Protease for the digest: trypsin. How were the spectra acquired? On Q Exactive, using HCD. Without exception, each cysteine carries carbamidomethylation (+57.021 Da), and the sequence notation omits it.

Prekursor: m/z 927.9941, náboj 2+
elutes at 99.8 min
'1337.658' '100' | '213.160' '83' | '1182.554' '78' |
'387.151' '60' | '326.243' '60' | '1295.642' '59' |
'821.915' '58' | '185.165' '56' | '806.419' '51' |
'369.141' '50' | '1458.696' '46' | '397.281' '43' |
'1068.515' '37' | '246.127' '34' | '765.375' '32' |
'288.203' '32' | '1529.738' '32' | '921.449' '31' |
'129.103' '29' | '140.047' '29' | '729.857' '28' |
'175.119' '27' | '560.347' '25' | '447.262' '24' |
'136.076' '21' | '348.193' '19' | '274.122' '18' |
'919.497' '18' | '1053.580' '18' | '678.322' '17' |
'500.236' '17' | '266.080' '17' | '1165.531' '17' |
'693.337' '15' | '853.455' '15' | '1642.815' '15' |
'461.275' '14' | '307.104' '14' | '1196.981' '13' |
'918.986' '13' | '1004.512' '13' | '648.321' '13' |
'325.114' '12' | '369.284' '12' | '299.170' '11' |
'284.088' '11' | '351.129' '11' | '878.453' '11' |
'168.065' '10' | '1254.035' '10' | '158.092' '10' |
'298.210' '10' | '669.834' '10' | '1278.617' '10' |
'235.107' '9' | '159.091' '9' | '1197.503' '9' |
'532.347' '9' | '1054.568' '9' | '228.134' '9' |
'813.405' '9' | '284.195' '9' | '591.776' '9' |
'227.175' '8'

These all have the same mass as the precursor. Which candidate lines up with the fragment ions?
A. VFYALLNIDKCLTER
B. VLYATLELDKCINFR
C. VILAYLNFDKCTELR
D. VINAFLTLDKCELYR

C.

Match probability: 0.99
Peak assignments: 213.160 (b2), 1182.554 (y9), 326.243 (b3), 1295.642 (y10), 821.915 (y13²⁺), 185.165 (a2), 806.419 (y6), 1458.696 (y11), 397.281 (b4), 1068.515 (y8), 765.375 (y12²⁺), 288.203 (y2), 1529.738 (y12), 921.449 (y7), 729.857 (y11²⁺), 175.119 (y1), 560.347 (b5), 136.076 (imm(Y)), 348.193 (int LAY), 678.322 (y5), 1165.531 (y9-NH3), 1642.815 (y13), 461.275 (int ILAY), 918.986 (precursor-H2O²⁺), 648.321 (y10²⁺), 369.284 (a4), 878.453 (y14²⁺), 158.092 (y1-NH3), 298.210 (int ILA), 1278.617 (y10-NH3), 235.107 (int AY), 532.347 (a5), 228.134 (int LN), 813.405 (y13-NH3²⁺), 591.776 (y9²⁺), 227.175 (int IL)